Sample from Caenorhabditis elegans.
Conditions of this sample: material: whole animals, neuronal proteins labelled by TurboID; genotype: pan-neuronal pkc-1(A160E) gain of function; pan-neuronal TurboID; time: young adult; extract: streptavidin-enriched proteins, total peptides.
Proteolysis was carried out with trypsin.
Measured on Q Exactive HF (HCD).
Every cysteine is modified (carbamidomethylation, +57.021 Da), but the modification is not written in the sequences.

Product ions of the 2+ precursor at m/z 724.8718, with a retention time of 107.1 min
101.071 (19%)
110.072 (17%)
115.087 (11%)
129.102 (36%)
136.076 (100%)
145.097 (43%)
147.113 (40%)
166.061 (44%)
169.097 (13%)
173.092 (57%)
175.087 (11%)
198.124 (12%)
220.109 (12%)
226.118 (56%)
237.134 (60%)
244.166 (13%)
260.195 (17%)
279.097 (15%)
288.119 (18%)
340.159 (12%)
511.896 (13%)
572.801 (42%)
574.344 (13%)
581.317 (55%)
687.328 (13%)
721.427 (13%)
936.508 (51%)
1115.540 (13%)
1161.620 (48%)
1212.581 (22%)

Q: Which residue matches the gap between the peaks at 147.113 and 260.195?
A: Peak-to-peak difference 113.082; matches leucine or isoleucine (L/I), residue mass 113.084.

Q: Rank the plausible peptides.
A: TADPQNTFSNLLK
Estimated probability: 99%
Alternative assignments: none

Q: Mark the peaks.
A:
147.113,y1
260.195,y2
721.427,y6
936.508,y8
1161.620,y10
581.317,y10²⁺
173.092,b2
288.119,b3
129.102,y1-H2O
572.801,y10-NH3²⁺
145.097,a2
198.124,internal PQ-CO
226.118,internal PQ
340.159,internal PQN
101.071,Q immonium

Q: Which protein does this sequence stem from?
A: Prion-like-(Q/N-rich)-domain-bearing protein (pqn-27, O02238), residues 263 to 275.